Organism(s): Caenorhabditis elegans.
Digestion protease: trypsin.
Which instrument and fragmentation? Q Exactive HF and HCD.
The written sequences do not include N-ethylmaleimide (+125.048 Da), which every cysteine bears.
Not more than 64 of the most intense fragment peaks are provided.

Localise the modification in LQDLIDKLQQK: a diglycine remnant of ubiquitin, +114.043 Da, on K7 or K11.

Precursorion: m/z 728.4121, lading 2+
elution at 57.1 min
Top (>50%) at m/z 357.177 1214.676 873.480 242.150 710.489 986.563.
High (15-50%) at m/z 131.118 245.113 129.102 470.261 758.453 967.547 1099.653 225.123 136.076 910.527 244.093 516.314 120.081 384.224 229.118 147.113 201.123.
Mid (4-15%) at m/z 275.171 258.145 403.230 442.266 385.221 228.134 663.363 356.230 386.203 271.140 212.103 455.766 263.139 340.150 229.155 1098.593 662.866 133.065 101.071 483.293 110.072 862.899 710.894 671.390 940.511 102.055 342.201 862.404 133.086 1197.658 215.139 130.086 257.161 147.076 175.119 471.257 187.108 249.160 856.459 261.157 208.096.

Localized to K7: LQDLIDK(gg)LQQK. The ion evidence from y1 at 147.113, y2 at 275.171 and y4 at 516.314 matches a modified K7 and not a modification on K11.

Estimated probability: 99%
What each peak is: 357.177 [b3] | 1214.676 [y9] | 873.480 [y6] | 242.150 [b2] | 986.563 [y7] | 129.102 [y1-18] | 470.261 [b4] | 758.453 [y5] | 1099.653 [y8] | 225.123 [b2-17] | 244.093 [int QD] | 516.314 [y4] | 229.118 [int DL] | 147.113 [y1] | 201.123 [int DL-28] | 275.171 [y2] | 258.145 [y2-17] | 403.230 [y3] | 442.266 [a4] | 385.221 [y3-18] | 663.363 [y10-17(2+)] | 356.230 [int K(gg)L] | 386.203 [y3-17] | 340.150 [b3-17] | 662.866 [y10-18(2+)] | 101.071 [imm Q] | 940.511 [b7] | 342.201 [int DLI] | 1197.658 [y9-17] | 130.086 [y1-17] | 257.161 [y2-18] | 471.257 [int IDK(gg)] | 856.459 [y6-17]